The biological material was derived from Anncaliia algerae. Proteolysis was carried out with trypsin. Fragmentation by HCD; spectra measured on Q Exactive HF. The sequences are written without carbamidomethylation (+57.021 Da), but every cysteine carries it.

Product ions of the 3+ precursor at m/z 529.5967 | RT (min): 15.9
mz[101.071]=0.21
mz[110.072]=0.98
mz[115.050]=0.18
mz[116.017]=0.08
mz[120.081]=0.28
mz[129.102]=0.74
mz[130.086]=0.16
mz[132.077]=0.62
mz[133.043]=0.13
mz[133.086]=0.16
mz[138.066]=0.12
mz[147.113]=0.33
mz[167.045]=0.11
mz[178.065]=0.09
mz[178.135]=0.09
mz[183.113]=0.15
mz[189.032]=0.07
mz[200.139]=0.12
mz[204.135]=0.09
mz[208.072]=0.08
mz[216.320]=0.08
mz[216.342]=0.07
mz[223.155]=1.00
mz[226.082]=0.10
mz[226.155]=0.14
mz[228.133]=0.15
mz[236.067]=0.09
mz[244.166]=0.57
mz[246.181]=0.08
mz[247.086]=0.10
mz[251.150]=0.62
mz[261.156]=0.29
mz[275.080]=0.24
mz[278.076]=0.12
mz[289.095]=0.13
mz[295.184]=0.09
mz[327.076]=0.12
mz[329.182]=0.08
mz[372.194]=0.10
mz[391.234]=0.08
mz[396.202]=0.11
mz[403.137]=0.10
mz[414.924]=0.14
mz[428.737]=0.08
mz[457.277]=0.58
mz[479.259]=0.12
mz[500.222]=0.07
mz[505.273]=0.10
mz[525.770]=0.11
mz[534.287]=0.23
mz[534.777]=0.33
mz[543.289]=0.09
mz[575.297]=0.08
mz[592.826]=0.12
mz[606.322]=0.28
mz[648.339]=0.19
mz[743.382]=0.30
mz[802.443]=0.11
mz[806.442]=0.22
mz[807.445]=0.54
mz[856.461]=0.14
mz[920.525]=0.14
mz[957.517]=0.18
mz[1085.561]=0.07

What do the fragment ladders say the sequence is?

Precursor neutral mass is 1585.768 Da (m/z 529.5967, charge state 3+).

y series, reading in from the C-terminus, initial value water plus a proton (19.018):
y1 147.113: +128.095 = K
y2 244.166: +97.053 = P
y3 391.234: +147.068 = F
y4 505.273: +114.039 = N
y5 606.322: +101.049 = T
y6 743.382: +137.060 = H
y7 856.461: +113.079 = L/I
y8 957.517: +101.056 = T
y9 1085.561: +128.044 = Q
Delta (MH+ - last y): 501.21 = a gap, not read here

b ladder from the N-terminus, baseline proton = 1.007:
b2 275.080: +274.073 = a gap that could be C(+57.02) + N
b3 403.137: +128.057 = Q

Between the cleavages of b 403.137 and y 1085.561, by the precursor mass: 99.08 = V

Reading, N- to C-terminus: [gap 274.073]QVQTLHTNFPK (unresolved stretches are given as masses). Mass does not tell L from I, so L stands for either.

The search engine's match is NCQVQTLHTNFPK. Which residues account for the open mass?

274.073: NC(cam), 274.074 by calculation
Total: 1585.767 Da calculated, 1585.768 Da from the precursor.

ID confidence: 99%
Peak assignments: immonium Q 101.07; immonium H 110.07; immonium F 120.08; y1-H2O+ 129.10; y1-NH3+ 130.09; immonium C(cam) 133.04; y1+ 147.11; y2-H2O+ 226.16; y2+ 244.17; a2+ 247.09; b2+ 275.08; int. VQT 329.18; y6++ 372.19; y3+ 391.23; b3+ 403.14; y7++ 428.74; y8++ 479.26; int. HTNF 500.22; y4+ 505.27; y9-H2O++ 534.29; y9-NH3++ 534.78; y9++ 543.29; y10++ 592.83; y5+ 606.32; y11-NH3++ 648.34; y6+ 743.38; y7+ 856.46; y8+ 957.52; y9+ 1085.56